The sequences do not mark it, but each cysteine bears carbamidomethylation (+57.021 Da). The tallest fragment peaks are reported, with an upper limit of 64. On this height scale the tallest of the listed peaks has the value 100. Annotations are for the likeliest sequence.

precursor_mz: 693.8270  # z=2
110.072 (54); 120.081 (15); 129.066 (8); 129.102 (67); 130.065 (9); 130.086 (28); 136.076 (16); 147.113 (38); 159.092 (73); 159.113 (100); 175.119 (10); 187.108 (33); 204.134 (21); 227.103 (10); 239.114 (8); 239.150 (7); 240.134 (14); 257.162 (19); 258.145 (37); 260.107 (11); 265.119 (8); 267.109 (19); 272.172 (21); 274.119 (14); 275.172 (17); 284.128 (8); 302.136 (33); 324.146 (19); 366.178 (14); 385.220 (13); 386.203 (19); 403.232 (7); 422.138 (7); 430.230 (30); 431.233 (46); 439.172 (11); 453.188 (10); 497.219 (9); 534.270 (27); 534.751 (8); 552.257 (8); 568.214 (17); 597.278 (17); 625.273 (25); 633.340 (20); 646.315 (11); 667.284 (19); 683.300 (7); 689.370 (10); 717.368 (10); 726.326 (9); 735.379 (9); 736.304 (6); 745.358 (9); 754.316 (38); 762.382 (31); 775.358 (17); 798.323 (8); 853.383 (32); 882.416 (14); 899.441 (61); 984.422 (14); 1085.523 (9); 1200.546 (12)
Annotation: 147.113 = y1 +K; 275.172 = y2 +Q; 403.232 = y3 +Q; 534.270 = y4 +M; 633.340 = y5 +V; 762.382 = y6 +E; 899.441 = y7 +H; 1085.523 = y8 +W; 1200.546 = y9 +D; 187.108 = b2 +SV; 302.136 = b3 +D; 625.273 = b5 +WH; 754.316 = b6 +E; 853.383 = b7 +V; 984.422 = b8 +M; 129.102 = y1-H2O; 130.086 = y1-NH3; 257.162 = y2-H2O; 258.145 = y2-NH3; 385.220 = y3-H2O; 386.203 = y3-NH3; 745.358 = y6-NH3; 882.416 = y7-NH3; 534.751 = y8-NH3(2+); 284.128 = b3-H2O; 736.304 = b6-H2O; 159.113 = a2; 597.278 = a5; 726.326 = a6; 239.114 = int. HE-CO; 260.107 = int. MQ; 267.109 = int. HE; 324.146 = int. WH; 366.178 = int. HEV; 439.172 = int. DWH; 453.188 = int. WHE; 497.219 = int. HEVM; 552.257 = int. WHEV; 568.214 = int. DWHE; 110.072 = Imm-H; 159.092 = Imm-W
Rank 1: SVDWHEVMQQK
Reliability: very high
Close rivals: nothing close
Modified residues: none
Formula: C60H91N17O19S
Calculated mass: 1385.6398 Da
Precursor neutral mass: 1385.639 Da

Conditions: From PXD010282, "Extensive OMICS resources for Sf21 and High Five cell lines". Species listed for the study: Spodoptera frugiperda and Trichoplusia ni. Experimental condition: strain: Sf21; material: cells; extract: tryptic peptides, high pH reversed-phase prefractionated; method: MaxQuant Andromeda peak list, HCD FTMS. Proteins were proteolysed with trypsin. Charge deconvolution was applied to those fragments whose charge was readable.